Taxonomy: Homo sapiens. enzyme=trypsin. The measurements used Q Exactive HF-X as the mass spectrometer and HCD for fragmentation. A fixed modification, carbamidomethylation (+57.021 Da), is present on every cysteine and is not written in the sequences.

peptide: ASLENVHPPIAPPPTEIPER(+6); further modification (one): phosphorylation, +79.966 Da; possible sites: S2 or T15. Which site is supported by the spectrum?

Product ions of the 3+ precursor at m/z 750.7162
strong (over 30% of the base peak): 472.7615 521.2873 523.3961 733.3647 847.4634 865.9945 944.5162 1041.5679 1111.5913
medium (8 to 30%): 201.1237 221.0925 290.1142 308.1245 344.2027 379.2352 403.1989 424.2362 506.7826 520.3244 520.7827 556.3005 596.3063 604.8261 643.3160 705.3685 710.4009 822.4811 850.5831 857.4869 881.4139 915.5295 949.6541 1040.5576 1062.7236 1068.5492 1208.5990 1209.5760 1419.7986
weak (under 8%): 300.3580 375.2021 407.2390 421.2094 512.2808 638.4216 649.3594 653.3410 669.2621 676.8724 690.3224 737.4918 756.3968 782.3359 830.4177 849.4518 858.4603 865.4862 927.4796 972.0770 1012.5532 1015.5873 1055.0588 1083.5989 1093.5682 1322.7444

The modification is placed on S2, which gives AS(ph)LENVHPPIAPPPTEIPER(+6). y8^2 at 472.7615, y9^2 at 521.2873 and y8 at 944.5162 can be explained by S2 but not by T15.

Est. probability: 99%
Ions assigned: 407.2390 y3, 520.3244 y4, 649.3594 y5, 847.4634 y7, 424.2362 y7^2, 944.5162 y8, 472.7615 y8^2, 1041.5679 y9, 521.2873 y9^2, 1322.7444 y12, 1419.7986 y13, 710.4009 y13^2, 1209.5760 b11, 512.2808 y9-18^2, 596.3063 b6-98, 733.3647 b7-98, 830.4177 b8-98, 927.4796 b9-98, 1040.5576 b10-98, 520.7827 b10-98^2, 1111.5913 b11-98, 556.3005 b11-98^2, 604.8261 b12-98^2, 379.2352 PPIA internal